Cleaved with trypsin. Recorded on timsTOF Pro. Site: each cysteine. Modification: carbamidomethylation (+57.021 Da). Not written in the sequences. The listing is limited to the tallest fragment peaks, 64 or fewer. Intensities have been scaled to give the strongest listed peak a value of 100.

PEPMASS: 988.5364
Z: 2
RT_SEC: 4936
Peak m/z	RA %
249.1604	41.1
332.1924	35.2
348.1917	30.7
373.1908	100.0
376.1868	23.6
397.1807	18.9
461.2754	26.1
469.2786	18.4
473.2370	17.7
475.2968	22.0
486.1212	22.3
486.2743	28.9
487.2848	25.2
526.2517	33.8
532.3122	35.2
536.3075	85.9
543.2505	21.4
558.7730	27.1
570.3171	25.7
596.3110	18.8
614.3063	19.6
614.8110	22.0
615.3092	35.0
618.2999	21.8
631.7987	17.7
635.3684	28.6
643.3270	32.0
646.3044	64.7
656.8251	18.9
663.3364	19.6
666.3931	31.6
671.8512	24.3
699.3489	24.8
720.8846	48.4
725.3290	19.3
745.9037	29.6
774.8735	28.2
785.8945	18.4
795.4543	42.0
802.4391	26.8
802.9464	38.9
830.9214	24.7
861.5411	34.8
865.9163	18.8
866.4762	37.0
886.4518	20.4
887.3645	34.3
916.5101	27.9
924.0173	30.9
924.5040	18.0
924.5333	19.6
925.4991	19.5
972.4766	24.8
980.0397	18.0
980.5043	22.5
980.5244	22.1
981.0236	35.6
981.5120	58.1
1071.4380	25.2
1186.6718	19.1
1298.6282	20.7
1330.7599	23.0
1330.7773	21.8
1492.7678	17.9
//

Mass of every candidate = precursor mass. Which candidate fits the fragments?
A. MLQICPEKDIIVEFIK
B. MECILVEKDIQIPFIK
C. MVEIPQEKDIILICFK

(A)
Series b and y, matched ions: 12 for A, 1 for B and 1 for C.

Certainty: firm, 99%
Matched peaks: 373.1908 = b3; 376.1868 = int VEF; 486.2743 = b4; 536.3075 = y4; 614.8110 = b10^2; 635.3684 = y5; 646.3044 = b5; 720.8846 = b12^2; 745.9037 = y12^2; 802.4391 = y13^2; 802.9464 = y13^2 isotope; 861.5411 = y7; 866.4762 = y14^2; 1330.7599 = y11